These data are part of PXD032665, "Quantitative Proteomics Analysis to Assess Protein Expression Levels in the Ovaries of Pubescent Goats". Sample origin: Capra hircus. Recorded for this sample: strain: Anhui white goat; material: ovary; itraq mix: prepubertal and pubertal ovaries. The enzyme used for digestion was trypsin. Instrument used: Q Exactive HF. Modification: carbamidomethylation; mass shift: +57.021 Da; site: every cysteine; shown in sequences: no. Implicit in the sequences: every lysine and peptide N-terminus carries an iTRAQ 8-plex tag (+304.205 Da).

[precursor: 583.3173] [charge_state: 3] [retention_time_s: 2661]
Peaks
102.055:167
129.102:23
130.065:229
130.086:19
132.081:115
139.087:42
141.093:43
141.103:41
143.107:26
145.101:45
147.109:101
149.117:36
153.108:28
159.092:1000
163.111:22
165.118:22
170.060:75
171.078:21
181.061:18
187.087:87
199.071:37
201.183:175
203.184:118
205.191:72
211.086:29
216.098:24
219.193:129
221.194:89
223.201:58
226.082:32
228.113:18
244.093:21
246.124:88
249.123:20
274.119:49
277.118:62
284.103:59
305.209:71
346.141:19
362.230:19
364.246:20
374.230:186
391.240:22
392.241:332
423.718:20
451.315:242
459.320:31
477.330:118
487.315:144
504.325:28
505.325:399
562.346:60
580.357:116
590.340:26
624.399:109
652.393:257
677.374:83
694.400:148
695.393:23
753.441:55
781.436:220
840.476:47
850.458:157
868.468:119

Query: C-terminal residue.
Lysine (K).

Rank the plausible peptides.
#1 SLFESWNEK, confident, 99%

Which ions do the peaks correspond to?
451.315 = y1, 580.357 = y2, 694.400 = y3, 392.241 = b1, 505.325 = b2, 652.393 = b3, 781.436 = b4, 868.468 = b5, 562.346 = y2-H2O, 677.374 = y3-NH3, 487.315 = b2-H2O, 850.458 = b5-H2O, 364.246 = a1, 477.330 = a2, 624.399 = a3, 753.441 = a4, 840.476 = a5, 216.098 = internal NE-CO, 226.082 = internal NE-H2O, 244.093 = internal NE, 246.124 = internal SW-CO, 249.123 = internal FE-CO, 274.119 = internal SW, 277.118 = internal FE, 102.055 = immonium E, 159.092 = immonium W, 305.209 = whole tag

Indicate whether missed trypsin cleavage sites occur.
No, none.

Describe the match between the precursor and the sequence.
theoretical_mz=583.3207; error=-5.8 ppm.